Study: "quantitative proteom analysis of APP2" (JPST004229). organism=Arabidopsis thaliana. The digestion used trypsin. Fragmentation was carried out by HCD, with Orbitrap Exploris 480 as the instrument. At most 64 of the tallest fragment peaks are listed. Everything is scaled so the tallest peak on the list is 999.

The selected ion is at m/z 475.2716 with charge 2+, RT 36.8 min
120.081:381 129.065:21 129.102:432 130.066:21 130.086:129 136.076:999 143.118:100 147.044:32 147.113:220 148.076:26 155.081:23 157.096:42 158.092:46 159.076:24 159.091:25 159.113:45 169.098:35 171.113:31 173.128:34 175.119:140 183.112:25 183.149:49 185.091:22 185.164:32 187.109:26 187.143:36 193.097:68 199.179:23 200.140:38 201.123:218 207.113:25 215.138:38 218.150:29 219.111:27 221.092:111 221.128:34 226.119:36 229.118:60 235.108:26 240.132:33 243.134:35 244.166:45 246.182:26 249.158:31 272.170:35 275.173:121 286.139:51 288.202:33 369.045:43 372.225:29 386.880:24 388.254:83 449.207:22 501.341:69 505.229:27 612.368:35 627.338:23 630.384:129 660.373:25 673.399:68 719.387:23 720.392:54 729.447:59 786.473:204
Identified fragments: 136.076 imm. Y | 129.102 y1-H2O | 147.113 y1 | 201.123 y2-NH3 | 786.473 y8 | 130.086 y1-NH3 | 630.384 y6 | 275.173 y3 | 221.092 b2 | 143.118 int(IG-CO) | 388.254 y4 | 501.341 y5 | 193.097 a2 | 229.118 int(VE) | 729.447 y7 | 286.139 int(GVE) | 157.096 int(GV) | 215.138 int(EL-CO) | 200.140 y2-H2O | 243.134 int(EL) | 612.368 y6-H2O | 171.113 int(IG) | 218.150 y2 | 449.207 b4 | 129.065 int(GA)
Candidate: YGVELIGAK
Estimated confidence: very strong, 99%
Calculated mass: 948.5280 Da; Error: +0.6 ppm; Bonds covered: 8 of 8; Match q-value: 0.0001; Stretches of unproven order: none